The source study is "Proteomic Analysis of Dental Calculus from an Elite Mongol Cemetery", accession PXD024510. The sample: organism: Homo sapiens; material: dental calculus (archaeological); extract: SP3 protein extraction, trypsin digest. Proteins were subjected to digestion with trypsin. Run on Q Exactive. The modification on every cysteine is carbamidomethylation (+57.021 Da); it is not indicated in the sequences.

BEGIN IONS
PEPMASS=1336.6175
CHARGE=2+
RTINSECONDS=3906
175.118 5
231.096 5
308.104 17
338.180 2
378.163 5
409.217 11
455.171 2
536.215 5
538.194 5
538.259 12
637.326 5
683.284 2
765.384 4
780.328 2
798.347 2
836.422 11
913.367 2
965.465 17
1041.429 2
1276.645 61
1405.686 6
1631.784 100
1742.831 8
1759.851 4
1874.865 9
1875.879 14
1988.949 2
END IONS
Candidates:
1. TEFCFLDQPEEPTIEAQVEAYR (confidence 0.99)
PTMs: only the fixed ones; Error: +3.5 ppm; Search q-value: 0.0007; Precursor neutral mass: 2671.220 Da; Order taken from the database: T1-E2, F5-L6, P9-E10, P12-I14
Peak annotations: {"y1": 175.12, "b2": 231.10, "internal-FC": 308.10, "y2": 338.18, "b3": 378.16, "y3": 409.22, "internal-FCF": 455.17, "internal-CFLD": 536.22, "b4": 538.19, "y4": 538.26, "y5": 637.33, "y6": 765.38, "b6-H2O": 780.33, "b6": 798.35, "y7": 836.42, "b7": 913.37, "y8": 965.47, "b8": 1041.43, "y11": 1276.65, "y12": 1405.69, "y14": 1631.78, "y15": 1759.85, "y16": 1874.87, "y16 M+1": 1875.88}